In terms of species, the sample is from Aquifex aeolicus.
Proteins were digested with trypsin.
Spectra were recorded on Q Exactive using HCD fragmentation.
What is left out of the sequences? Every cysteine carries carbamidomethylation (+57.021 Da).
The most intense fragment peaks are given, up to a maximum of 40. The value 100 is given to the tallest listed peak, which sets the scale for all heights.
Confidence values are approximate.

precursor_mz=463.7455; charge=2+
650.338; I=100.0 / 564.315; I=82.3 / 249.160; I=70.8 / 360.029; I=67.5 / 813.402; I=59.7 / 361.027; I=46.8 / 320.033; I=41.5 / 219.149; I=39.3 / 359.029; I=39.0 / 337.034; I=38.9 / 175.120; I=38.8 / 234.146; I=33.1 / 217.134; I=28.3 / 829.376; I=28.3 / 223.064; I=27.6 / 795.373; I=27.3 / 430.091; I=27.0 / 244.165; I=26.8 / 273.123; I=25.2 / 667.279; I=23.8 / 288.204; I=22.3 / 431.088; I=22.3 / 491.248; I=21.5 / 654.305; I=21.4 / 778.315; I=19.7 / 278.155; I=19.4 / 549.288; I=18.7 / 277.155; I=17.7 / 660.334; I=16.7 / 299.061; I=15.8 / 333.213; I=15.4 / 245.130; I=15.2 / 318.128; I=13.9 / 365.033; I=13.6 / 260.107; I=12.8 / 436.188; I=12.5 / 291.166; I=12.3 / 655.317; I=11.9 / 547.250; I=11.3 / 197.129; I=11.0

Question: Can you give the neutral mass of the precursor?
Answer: Subtract 1.00728 from the m/z and multiply the result by 2: 925.476 Da.

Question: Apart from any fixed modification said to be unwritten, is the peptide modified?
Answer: No modifications to list.

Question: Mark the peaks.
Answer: 234.146 [y_2 +SK]; 333.213 [y_3 +V]; 549.288 [y_5 +TD]; 650.338 [y_6 +T]; 813.402 [y_7 +Y]; 277.155 [b_2 +IY]; 249.160 [a_2]; 318.128 [internal-TTD]

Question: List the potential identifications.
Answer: IYTTDVSK
Confidence in the match: very high, 99%